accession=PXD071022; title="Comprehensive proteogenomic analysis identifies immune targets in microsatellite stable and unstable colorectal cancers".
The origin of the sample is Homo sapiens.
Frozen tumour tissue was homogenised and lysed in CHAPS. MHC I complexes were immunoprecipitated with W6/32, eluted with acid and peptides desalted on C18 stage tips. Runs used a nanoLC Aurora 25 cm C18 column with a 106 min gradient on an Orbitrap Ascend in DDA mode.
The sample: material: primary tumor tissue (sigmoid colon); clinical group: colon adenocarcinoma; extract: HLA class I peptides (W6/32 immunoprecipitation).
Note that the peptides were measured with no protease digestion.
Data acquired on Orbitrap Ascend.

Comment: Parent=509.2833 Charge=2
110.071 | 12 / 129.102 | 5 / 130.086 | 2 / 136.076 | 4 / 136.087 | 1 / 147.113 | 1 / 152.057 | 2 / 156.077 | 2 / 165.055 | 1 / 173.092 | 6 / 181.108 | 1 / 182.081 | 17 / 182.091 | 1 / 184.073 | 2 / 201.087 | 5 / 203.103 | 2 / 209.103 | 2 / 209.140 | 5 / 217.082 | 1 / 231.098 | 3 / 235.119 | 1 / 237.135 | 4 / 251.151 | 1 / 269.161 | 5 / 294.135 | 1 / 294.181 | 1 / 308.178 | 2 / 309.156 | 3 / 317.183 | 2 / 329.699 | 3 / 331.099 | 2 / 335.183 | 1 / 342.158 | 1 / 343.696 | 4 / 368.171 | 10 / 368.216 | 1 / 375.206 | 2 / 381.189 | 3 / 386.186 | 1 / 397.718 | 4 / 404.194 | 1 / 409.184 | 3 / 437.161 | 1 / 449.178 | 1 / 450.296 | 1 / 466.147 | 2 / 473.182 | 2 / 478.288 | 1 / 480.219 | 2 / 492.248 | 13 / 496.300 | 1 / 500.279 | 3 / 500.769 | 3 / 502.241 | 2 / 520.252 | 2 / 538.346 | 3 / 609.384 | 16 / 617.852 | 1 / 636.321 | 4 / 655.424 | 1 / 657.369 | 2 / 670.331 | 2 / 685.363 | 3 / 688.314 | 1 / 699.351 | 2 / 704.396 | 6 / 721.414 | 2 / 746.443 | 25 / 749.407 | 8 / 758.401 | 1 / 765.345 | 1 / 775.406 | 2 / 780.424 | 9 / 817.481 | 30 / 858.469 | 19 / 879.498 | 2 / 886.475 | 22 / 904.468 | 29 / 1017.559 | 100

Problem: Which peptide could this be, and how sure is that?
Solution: AEAHARIHL (prob. 99%)

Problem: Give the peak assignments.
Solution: 269.161: y2; 538.346: y4; 609.384: y5; 746.443: y6; 817.481: y7; 201.087: b2; 409.184: b4; 480.219: b5; 636.321: b6; 749.407: b7; 375.206: b7++; 251.151: y2-H2O; 173.092: a2; 381.189: a4; 721.414: a7; 500.279: prec-H2O++; 500.769: prec-NH3++; 1017.559: prec; 478.288: internal HARI; 110.071: imm. H